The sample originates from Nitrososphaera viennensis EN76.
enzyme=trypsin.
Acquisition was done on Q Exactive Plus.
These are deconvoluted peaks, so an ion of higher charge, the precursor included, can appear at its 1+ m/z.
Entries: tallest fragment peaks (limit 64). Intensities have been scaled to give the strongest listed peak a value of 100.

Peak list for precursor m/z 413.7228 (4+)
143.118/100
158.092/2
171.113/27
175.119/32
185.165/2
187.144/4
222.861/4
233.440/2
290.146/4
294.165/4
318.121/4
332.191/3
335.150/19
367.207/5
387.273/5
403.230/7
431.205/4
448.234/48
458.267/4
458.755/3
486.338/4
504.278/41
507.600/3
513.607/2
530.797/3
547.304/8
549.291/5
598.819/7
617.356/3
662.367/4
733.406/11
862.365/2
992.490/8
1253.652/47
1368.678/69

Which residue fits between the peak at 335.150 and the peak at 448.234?
Difference 113.084, in line with leucine or isoleucine (L/I) (residue mass 113.084).

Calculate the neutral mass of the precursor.
The expression (m/z − 1.00728) × 4 evaluates to 1650.862 Da.

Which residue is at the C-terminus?
Residue: arginine (R).

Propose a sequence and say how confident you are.
1) LGLDGHDRGALVLC(cam)R (99%)

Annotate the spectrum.
m/z 143.118: a2
m/z 158.092: y1-NH3
m/z 171.113: b2
m/z 175.119: y1
m/z 318.121: y2-NH3
m/z 335.150: y2
m/z 431.205: y3-NH3
m/z 448.234: y3
m/z 547.304: y4
m/z 598.819: y10(2+)
m/z 992.490: b10
m/z 1253.652: y11
m/z 1368.678: y12